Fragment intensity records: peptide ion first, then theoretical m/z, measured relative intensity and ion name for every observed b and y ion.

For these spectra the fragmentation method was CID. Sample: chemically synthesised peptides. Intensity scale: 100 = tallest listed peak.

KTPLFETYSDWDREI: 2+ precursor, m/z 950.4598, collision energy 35
327.203 1 b3+
409.226 1 b7++
417.246 27 y3+
440.287 2 b4+
532.273 9 y4+
534.274 1 b9++
542.241 2 y8++
587.355 5 b5+
657.286 1 y10++
716.398 7 b6+
718.352 92 y5+
730.820 3 y11++
742.341 1 b12++
787.362 2 y12++
817.445 9 b7+
820.391 27 b13++
833.379 21 y6+
835.888 100 y13++
884.912 41 b14++
886.412 70 y14++
920.411 58 y7+
980.509 10 b8+
1067.541 6 b9+
1083.474 46 y8+
1182.568 47 b10+
1184.522 69 y9+
1313.564 49 y10+
1368.647 4 b11+
1460.633 56 y11+
1483.674 19 b12+
1573.717 7 y12+
1639.775 1 b13+
1670.770 86 y13+
1771.817 9 y14+

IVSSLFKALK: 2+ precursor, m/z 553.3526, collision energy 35
213.160 13 b2+
260.197 2 y2+
300.192 3 b3+
331.234 4 y3+
360.244 1 y6++
387.224 1 b4+
388.239 1 b7++
403.760 2 y7++
423.758 1 b8++
447.276 57 y8++
459.329 4 y4+
480.300 1 b9++
496.811 23 y9++
500.308 3 b5+
606.397 17 y5+
647.376 2 b6+
719.481 7 y6+
775.471 2 b7+
806.513 11 y7+
846.508 5 b8+
893.545 100 y8+
959.592 12 b9+
992.614 4 y9+

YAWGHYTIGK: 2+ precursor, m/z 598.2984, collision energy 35
204.134 7 y2+
235.108 7 b2+
308.137 1 b5++
317.218 4 y3+
359.698 15 y6++
388.208 3 y7++
389.669 1 b6++
418.266 7 y4+
421.187 4 b3+
440.193 1 b7++
478.208 9 b4+
481.248 100 y8++
516.767 28 y9++
525.246 1 b9++
581.329 20 y5+
615.267 6 b5+
718.388 17 y6+
775.410 50 y7+
778.331 6 b6+
879.378 5 b7+
961.489 31 y8+
992.462 10 b8+
1032.526 3 y9+
1049.484 6 b9+

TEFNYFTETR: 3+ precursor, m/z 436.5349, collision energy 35
175.119 10 y1+
203.108 48 y3++
231.098 100 b2+
253.632 6 y4++
276.167 6 y2+
327.166 9 y5++
378.166 5 b3+
405.209 27 y3+
492.209 11 b4+
506.257 68 y4+
539.254 20 y8++
653.325 6 y5+
655.272 54 b5+
802.341 7 b6+
903.388 1 b7+
1032.431 1 b8+